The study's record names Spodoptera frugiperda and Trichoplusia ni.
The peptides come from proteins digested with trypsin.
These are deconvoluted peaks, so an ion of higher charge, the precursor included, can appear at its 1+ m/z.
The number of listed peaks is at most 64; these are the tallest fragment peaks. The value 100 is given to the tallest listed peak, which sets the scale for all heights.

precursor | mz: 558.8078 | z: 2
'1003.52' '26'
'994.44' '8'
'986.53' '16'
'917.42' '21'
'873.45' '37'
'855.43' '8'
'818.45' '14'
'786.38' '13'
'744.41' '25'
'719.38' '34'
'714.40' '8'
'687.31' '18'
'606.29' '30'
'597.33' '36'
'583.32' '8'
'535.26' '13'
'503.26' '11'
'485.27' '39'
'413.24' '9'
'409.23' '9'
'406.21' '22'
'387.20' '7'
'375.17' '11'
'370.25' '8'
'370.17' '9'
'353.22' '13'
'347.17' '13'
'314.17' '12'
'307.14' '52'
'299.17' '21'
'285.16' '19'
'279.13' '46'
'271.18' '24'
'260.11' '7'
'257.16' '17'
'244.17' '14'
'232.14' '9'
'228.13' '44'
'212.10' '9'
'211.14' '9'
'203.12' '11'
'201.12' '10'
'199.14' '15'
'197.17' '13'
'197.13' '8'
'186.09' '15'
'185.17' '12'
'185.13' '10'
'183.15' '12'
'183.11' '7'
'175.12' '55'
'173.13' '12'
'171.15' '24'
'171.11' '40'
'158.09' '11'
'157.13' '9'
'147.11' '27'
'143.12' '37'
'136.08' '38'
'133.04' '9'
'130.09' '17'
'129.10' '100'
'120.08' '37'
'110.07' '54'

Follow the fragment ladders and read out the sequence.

The precursor sits at m/z 558.8078 with charge 2+, so the neutral mass is 1115.601 Da.

y series, read from the C-terminus, beginning at water plus a proton (19.018):
y1 147.11: +128.09 = K
y2 307.14: +160.03 = C(+57.02)
y3 406.21: +99.07 = V
y4 535.26: +129.05 = E
y5 606.29: +71.03 = A
y6 719.38: +113.09 = L/I
y7 818.45: +99.07 = V
y 1003.52: +185.07 = possibly A + N, or G + Q (order not shown)
Interval from the last y ion to the full peptide (MH+): 113.09 = L/I

b-ion ladder, read starting at the N-terminus, from a single proton (1.007):
b2 171.11: +170.10 = possibly A + V, or G + L/I (order not shown)
b3 228.13: +57.02 = G
b4 299.17: +71.04 = A

Joining the ladders at b 171.11 and y 1003.52: 57.01 = G

Record: peptide IGGAVLAEVC[Carbamidomethyl]K, matched; mass 1115.601 Da, calculated. These steps cannot tell L from I.

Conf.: almost certain, 99%
Peak labels:
| m/z | ion |
|---|---|
| 129.10 | y1-H2O |
| 130.09 | y1-NH3 |
| 133.04 | immonium C(cam) |
| 143.12 | a2 |
| 147.11 | y1 |
| 171.11 | b2 |
| 186.09 | int GGA |
| 228.13 | b3 |
| 271.18 | a4 |
| 285.16 | int GGAV |
| 299.17 | b4 |
| 307.14 | y2 |
| 314.17 | int LAE |
| 406.21 | y3 |
| 413.24 | int VLAE |
| 535.26 | y4 |
| 606.29 | y5 |
| 719.38 | y6 |
| 818.45 | y7 |
| 1003.52 | y10 |